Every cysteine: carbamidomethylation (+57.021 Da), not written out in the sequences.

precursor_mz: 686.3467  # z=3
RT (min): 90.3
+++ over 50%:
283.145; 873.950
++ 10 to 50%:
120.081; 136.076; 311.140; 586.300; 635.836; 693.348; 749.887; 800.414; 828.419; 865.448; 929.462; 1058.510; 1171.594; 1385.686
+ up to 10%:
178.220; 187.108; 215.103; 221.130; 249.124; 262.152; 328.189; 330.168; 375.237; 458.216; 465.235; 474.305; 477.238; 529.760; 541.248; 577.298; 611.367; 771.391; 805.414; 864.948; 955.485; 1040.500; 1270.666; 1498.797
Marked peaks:
y2 +SR	262.152
y3 +L	375.237
y4 +V	474.305
y5 +H	611.367
y6 +C	771.391
y7 +G	828.419
y8 +T	929.462
y8(2+)	465.235
y9 +E	1058.510
y9(2+)	529.760
y10 +L	1171.594
y10(2+)	586.300
y11 +V	1270.666
y11(2+)	635.836
y12 +D	1385.686
y12(2+)	693.348
y13(2+) +L	749.887
y14(2+) +T	800.414
y15(2+) +F	873.950
y16(2+) +Y	955.485
b2 +FY	311.140
y9-H2O	1040.500
y10-H2O(2+)	577.298
y15-H2O(2+)	864.948
b4-H2O	541.248
a2	283.145
internal-DV-CO	187.108
internal-DV	215.103
internal-FT-CO	221.130
internal-FT	249.124
internal-LDV	328.189
internal-TLD	330.168
internal-FTLD	477.238
Imm-F	120.081
Imm-Y	136.076
y15-H2O(2+) 13C	865.448
Putative peptide: FYFTLDVLETGCHVLSR
Est. probability: 0.99
Modified residues: only the fixed ones; Chemical formula: C94H141N23O27S; Monoisotopic mass: 2056.0088 Da; Explained intensity: 97%; Cleavages seen: 15 of 16; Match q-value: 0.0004; Neutral mass: 2056.018 Da; Cleavage: one end was not made by the enzyme; Order not fixed by the main ion series: S16-R17

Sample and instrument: Digested with trypsin. Mass spectrometer: Orbitrap Fusion Lumos. Fragmentation method: HCD.